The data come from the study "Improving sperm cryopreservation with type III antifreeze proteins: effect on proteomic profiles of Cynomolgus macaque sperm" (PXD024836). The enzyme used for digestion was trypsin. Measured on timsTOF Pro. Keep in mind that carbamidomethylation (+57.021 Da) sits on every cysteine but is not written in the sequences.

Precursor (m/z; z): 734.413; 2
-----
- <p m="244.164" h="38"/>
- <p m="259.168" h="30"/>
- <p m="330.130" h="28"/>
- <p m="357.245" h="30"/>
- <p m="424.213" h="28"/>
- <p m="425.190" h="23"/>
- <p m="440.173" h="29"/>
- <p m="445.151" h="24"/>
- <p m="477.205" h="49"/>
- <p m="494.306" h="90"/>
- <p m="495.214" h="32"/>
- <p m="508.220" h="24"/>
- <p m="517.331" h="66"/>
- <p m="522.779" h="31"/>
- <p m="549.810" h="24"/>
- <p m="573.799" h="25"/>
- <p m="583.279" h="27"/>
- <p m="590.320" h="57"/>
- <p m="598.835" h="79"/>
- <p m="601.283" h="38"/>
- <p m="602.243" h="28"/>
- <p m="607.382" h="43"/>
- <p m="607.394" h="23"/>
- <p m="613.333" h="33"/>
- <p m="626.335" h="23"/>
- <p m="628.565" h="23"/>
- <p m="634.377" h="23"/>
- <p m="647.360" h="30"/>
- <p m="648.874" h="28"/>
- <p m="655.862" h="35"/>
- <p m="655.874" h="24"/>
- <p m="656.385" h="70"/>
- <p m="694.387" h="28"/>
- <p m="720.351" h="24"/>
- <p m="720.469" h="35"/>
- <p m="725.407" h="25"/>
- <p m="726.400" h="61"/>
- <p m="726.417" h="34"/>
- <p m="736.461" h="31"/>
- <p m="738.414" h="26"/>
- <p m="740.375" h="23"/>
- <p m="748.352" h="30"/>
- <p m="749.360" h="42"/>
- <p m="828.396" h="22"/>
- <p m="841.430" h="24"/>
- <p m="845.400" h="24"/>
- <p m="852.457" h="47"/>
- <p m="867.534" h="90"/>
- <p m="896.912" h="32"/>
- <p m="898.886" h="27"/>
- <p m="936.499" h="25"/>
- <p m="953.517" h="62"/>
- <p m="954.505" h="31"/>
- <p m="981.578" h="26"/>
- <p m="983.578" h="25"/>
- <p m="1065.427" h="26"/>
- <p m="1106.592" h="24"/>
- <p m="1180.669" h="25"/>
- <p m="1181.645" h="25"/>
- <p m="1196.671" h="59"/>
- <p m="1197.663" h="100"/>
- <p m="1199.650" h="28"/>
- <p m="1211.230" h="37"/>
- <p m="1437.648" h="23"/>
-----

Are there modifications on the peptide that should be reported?
None to report.

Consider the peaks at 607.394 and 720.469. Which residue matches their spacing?
Subtraction gives 113.075, which matches the residue mass of leucine or isoleucine (L/I) (113.084).

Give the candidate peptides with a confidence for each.
SAITNNFLLHLPK (99%)

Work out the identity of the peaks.
244.164 y2 | 357.245 y3 | 477.205 int(TNNF) | 494.306 y4 | 583.279 b6-H2O | 590.320 y10-NH3++ | 598.835 y10++ | 601.283 b6 | 607.394 y5 | 720.469 y6 | 725.407 prec-H2O++ | 748.352 b7 | 867.534 y7 | 981.578 y8 | 1196.671 y10

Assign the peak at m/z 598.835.
The peak at m/z 598.835 comes from y10++, that is, the last 10 residues (TNNFLLHLPK), charge 2+.

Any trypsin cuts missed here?
No, none.

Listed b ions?
b6 and b7.

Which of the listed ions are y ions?
y2, y3, y4, y5, y6, y7, y8 and y10.